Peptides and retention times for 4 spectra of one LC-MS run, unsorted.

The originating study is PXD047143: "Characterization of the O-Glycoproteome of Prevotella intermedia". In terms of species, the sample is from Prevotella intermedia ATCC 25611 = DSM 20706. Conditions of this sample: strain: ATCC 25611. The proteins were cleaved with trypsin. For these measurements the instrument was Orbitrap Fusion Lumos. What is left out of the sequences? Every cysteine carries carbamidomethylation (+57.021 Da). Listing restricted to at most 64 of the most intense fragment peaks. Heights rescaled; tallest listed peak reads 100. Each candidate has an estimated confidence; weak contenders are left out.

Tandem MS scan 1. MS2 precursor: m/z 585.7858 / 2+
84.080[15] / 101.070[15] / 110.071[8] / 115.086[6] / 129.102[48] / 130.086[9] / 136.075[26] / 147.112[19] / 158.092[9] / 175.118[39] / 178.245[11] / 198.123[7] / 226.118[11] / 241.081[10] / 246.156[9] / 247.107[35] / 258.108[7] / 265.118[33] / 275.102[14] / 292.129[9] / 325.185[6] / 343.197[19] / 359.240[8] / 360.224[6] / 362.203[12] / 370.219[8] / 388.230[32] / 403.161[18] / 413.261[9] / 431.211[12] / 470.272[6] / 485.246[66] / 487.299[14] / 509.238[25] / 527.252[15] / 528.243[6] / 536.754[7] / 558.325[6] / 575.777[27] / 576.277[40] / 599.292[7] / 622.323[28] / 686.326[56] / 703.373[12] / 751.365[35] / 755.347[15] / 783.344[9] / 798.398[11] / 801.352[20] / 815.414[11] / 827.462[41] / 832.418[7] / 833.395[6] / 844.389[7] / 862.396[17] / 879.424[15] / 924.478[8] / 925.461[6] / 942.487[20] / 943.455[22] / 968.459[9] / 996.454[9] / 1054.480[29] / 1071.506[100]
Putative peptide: VNRN[+0.9840]SFGGYR (confidence 99%)
Peak labels:
m/z 136.075: imm(Y)
m/z 158.092: y1-NH3
m/z 175.118: y1
m/z 292.129: internal SFG
m/z 370.219: b3
m/z 485.246: b4
m/z 527.252: y9-H2O^2+
m/z 599.292: y5
m/z 686.326: y6
m/z 783.344: y7-H2O
m/z 801.352: y7
m/z 833.395: b8
m/z 968.459: a9
m/z 996.454: b9
m/z 1054.480: y9-NH3
m/z 1071.506: y9
RT (min): 21.6

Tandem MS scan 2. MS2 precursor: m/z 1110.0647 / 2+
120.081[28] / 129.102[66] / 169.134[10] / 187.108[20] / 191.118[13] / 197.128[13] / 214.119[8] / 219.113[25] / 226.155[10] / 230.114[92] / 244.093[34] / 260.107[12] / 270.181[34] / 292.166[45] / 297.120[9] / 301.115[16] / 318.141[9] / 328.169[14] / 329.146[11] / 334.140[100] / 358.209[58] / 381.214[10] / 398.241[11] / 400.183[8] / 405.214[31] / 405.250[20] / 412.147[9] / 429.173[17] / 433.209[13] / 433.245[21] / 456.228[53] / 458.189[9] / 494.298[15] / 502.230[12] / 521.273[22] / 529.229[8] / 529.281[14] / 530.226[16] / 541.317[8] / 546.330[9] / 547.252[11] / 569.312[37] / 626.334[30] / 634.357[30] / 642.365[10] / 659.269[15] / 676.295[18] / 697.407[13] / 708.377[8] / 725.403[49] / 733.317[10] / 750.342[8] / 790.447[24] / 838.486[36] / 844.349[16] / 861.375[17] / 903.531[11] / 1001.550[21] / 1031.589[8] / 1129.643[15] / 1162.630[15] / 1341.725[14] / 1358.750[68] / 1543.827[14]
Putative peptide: FADVNEGQPVMQIGVLYKPN (confidence 99%)
Peak labels:
m/z 120.081: imm(F)
m/z 169.134: internal PV-CO
m/z 191.118: a2
m/z 197.128: internal PV
m/z 214.119: internal VN
m/z 219.113: b2
m/z 226.155: internal KP
m/z 230.114: y2
m/z 244.093: internal NE
m/z 260.107: internal MQ
m/z 270.181: internal IGV
m/z 292.166: internal YK
m/z 301.115: internal NEG
m/z 328.169: internal PVM
m/z 329.146: internal DVN
m/z 334.140: b3
m/z 358.209: y3
m/z 398.241: internal QIGV
m/z 400.183: internal ADVN
m/z 405.214: a4
m/z 405.250: internal LYK
m/z 429.173: internal NEGQ
m/z 433.209: b4
m/z 433.245: internal GVLY
m/z 456.228: internal QPVM
m/z 458.189: internal DVNE
m/z 521.273: y4
m/z 530.226: b5-NH3
m/z 547.252: b5
m/z 569.312: internal PVMQI
m/z 626.334: internal PVMQIG
m/z 634.357: y5
m/z 659.269: b6-NH3
m/z 676.295: b6
m/z 733.317: b7
m/z 790.447: y7
m/z 844.349: b8-NH3
m/z 861.375: b8
m/z 903.531: y8
m/z 1031.589: y9
m/z 1162.630: y10
m/z 1341.725: y12-NH3
m/z 1358.750: y12
m/z 1543.827: y14
RT (min): 47.7

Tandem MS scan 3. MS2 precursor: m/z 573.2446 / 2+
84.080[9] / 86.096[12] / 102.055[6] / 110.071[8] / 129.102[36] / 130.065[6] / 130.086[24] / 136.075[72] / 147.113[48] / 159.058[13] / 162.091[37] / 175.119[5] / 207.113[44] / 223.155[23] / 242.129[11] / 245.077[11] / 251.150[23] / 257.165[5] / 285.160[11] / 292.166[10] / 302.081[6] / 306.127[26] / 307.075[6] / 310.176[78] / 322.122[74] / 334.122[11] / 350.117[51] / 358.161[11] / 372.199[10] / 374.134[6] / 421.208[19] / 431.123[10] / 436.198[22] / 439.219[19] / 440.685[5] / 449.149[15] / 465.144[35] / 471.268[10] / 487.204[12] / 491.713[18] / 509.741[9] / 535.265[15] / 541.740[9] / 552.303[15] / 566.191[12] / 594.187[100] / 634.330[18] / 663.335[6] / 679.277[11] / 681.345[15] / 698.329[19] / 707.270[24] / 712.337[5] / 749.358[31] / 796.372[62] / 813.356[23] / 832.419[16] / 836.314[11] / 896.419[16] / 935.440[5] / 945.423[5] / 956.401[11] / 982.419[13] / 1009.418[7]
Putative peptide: [+26.0157]-YCDEIEYK (confidence 90%)
Peak labels:
m/z 84.080: imm(K-NH3)
m/z 86.096: imm(L/I)
m/z 102.055: imm(E)
m/z 129.102: y1-H2O
m/z 130.086: y1-NH3
m/z 136.075: imm(Y)
m/z 147.113: y1
m/z 162.091: a1
m/z 245.077: internal DE
m/z 292.166: y2-H2O
m/z 310.176: y2
m/z 322.122: a2
m/z 350.117: b2
m/z 358.161: internal DEI
m/z 421.208: y3-H2O
m/z 439.219: y3
m/z 465.144: b3
m/z 487.204: internal DEIE
m/z 552.303: y4
m/z 566.191: a4
m/z 594.187: b4
m/z 663.335: y5-H2O
m/z 679.277: a5
m/z 681.345: y5
m/z 707.270: b5
m/z 796.372: y6
m/z 836.314: b6
m/z 956.401: y7
RT (min): 35.0

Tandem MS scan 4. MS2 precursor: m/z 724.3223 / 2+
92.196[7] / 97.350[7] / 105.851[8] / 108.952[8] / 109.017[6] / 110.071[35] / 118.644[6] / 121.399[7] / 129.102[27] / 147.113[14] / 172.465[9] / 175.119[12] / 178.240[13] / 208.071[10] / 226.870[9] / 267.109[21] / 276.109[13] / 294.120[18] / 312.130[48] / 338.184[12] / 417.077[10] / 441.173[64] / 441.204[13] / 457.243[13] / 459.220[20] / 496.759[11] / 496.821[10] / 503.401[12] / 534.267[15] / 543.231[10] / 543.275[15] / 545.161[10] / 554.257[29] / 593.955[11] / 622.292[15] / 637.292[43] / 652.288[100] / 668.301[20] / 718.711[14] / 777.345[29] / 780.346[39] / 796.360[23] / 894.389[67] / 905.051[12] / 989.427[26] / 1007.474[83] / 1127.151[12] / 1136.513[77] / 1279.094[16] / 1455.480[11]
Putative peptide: SSHELNQPGCYR (confidence 99%)
Peak labels:
m/z 110.071: imm(H)
m/z 175.119: y1
m/z 267.109: internal HE
m/z 294.120: b3-H2O
m/z 312.130: b3
m/z 338.184: y2
m/z 441.173: b4
m/z 554.257: b5
m/z 637.292: y10^2+
m/z 652.288: y5
m/z 668.301: b6
m/z 780.346: y6
m/z 796.360: b7
m/z 894.389: y7
m/z 1007.474: y8
m/z 1136.513: y9
RT (min): 20.4